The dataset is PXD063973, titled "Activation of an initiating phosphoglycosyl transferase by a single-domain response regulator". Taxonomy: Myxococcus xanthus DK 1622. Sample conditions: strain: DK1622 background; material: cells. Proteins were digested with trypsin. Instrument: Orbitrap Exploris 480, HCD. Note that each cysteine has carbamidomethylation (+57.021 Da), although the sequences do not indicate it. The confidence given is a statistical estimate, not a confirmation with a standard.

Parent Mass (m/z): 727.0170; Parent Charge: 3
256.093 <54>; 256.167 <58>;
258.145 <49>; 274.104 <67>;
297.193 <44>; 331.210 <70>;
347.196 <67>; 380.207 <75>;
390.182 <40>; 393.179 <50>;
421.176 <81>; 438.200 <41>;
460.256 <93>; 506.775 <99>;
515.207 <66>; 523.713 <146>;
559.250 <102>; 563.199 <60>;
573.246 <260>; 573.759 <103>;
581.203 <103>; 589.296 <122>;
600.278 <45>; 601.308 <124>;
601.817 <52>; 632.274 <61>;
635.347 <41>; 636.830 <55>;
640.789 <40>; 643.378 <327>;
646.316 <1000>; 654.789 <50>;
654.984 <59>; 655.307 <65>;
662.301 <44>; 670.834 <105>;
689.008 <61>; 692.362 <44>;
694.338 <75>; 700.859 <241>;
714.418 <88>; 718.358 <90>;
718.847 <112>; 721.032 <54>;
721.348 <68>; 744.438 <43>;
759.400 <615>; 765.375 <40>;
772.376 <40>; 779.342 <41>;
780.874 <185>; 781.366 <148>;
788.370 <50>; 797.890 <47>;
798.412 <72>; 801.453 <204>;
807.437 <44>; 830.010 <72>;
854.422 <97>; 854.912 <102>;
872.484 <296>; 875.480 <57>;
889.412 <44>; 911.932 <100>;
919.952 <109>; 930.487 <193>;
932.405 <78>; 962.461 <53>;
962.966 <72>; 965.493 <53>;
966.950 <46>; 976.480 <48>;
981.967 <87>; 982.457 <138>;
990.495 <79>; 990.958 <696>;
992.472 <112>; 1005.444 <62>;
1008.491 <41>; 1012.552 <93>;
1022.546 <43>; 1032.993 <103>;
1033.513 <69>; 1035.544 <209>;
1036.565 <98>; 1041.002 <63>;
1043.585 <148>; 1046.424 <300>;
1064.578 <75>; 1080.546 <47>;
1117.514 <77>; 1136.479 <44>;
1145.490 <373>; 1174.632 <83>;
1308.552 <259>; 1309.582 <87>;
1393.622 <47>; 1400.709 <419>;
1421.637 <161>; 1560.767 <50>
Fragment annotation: 347.196 = y3 +AEK; 643.378 = y6 +PAK; 714.418 = y7 +A; 801.453 = y8 +S; 930.487 = y9 +E; 1043.585 = y10 +L; 1174.632 = y11 +M; 1400.709 = y13 +PE; 700.859 = y13++; 1560.767 = y14 +C; 780.874 = y14++; 854.422 = y15++ +F; 911.932 = y16++ +D; 962.461 = y17++ +T; 990.958 = y18++ +G; 256.167 = b3 +VVG; 779.342 = b7; 1005.444 = b9 +PE; 1136.479 = b10 +M; 258.145 = y2-H2O; 692.362 = y13-NH3++; 772.376 = y14-NH3++; 981.967 = y18-H2O++; 982.457 = y18-NH3++; 601.308 = b6-H2O; 721.032 = precursor-H2O+++; 721.348 = precursor-NH3+++; 256.093 = GTD-H2O internal; 274.104 = GTD internal; 297.193 = PAK internal; 421.176 = GTDF internal; 962.966 = y17++ isotope
Shortlist:
1. VVGTDFCPEMLESAPAKAEK (prob. 99%)
Calculated monoisotopic mass: 2178.0337 Da
Share of listed intensity explained: 35%
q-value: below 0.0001
Protein: Demethylmenaquinone methyltransferase (ubiE, Q1D6K4)
Location: 71-90
Organism: Myxococcus xanthus
Precursor neutral mass: 2178.029 Da
Stretches of unproven order: P8-E9, P15-K17, A18-K20